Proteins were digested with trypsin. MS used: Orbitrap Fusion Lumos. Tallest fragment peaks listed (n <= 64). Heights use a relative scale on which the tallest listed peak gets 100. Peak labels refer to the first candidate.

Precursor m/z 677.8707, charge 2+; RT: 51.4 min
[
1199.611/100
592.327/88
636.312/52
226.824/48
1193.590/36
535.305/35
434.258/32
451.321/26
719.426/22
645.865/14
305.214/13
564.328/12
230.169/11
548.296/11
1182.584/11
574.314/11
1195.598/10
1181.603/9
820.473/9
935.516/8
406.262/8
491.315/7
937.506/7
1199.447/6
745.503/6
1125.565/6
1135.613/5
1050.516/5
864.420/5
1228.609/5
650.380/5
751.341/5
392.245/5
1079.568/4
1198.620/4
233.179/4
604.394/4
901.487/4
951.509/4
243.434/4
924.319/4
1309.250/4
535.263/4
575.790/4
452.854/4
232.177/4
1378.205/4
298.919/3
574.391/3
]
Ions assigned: 305.21 = tag ion | 392.25 = b1 | 491.32 = b2 | 535.26 = y4 | 604.39 = b3 | 636.31 = y5 | 719.43 = b4 | 751.34 = y6 | 820.47 = b5 | 864.42 = y7 | 951.51 = b6 | 1079.57 = b7
Assignment: [+304.2071]-SVIDTMQTR
Assignment confidence: almost certain
Mods: a TMTpro tag on the N-terminus
Explained intensity: 19%
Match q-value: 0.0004
Precursor neutral mass: 1353.727 Da